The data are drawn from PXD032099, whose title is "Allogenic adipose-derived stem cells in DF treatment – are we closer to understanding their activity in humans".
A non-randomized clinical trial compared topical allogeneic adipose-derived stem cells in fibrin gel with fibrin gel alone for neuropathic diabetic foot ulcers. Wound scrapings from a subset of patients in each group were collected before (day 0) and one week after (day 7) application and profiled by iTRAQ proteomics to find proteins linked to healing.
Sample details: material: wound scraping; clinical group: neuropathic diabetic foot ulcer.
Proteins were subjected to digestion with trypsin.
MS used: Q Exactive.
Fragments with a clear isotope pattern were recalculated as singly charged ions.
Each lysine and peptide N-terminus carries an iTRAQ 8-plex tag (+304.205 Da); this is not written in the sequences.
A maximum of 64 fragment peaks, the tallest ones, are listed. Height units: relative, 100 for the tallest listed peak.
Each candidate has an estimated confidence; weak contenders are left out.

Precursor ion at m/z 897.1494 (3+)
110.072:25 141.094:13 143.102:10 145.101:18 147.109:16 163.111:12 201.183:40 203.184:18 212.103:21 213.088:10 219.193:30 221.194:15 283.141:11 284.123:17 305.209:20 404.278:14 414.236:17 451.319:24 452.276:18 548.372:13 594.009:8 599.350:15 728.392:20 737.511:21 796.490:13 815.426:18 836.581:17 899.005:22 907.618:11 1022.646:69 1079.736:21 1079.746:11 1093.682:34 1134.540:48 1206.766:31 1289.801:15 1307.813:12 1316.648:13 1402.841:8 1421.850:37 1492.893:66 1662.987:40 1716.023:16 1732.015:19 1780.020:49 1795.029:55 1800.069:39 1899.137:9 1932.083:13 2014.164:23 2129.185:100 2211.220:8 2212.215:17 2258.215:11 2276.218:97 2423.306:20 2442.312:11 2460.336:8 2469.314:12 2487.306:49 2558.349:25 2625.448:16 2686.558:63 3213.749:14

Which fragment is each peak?
ion	m/z
y4	414.236
b1	737.511
b2	836.581
b3	907.618
b4	1022.646
b5	1093.682
b6	1206.766
b7	1307.813
b8	1421.850
b9	1492.893
b10++	796.490
b11	1662.987
b12	1800.069
b13	1899.137
b14	2014.164
b15	2129.185
b16	2276.218
b18	2487.306
b19	2558.349
b7-H2O	1289.801
b16-CH4SO	2212.215
b16-H2O	2258.215
b18-CH4SO	2423.306
b18-H2O	2469.314
int(PN)	212.103
int(PNA)	283.141
imm(H)	110.072

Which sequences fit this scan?
- KVADALTNAVAHVDDM(ox)PNAL (very strong, 98%)

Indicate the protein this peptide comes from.
Hemoglobin subunit alpha (HBA1, P69905), residues 62 to 81.

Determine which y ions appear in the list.
y4.

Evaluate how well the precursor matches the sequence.
From the calculated m/z, 897.1528, an error of -3.8 ppm follows.

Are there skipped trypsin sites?
1 found, after K1.